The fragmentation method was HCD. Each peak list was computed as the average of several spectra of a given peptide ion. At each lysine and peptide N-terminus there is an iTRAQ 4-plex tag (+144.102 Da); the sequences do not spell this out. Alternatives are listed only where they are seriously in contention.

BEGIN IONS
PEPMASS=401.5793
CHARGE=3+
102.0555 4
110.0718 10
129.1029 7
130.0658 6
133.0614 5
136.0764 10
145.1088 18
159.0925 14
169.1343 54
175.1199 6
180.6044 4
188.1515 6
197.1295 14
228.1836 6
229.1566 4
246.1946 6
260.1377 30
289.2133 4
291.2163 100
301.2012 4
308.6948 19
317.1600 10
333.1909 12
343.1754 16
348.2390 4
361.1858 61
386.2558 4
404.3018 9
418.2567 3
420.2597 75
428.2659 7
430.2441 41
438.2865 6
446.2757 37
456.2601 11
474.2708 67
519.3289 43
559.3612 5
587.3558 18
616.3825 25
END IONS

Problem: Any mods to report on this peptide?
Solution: No reportable modification.

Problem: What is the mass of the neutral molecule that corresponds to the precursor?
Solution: The m/z less the proton mass (1.00728), all multiplied by 3, is 1201.716 Da.

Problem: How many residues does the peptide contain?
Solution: Peptide length = 8 residues.

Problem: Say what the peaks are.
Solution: 102.0555 imm(E), 145.1088 cleaved tag, 169.1343 int(PV-CO), 197.1295 int(PV), 260.1377 b1, 291.2163 y1, 308.6948 y4^2, 333.1909 a2, 343.1754 b2-H2O, 361.1858 b2, 420.2597 y2, 446.2757 a3, 456.2601 b3-H2O, 474.2708 b3, 519.3289 y3, 559.3612 a4, 587.3558 b4, 616.3825 y4

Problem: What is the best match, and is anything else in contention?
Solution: DTLIPVEK (very high, 99%)

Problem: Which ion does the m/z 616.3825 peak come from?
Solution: The ion y4 gives the peak at m/z 616.3825; it corresponds to the last 4 residues (PVEK), charge 1+.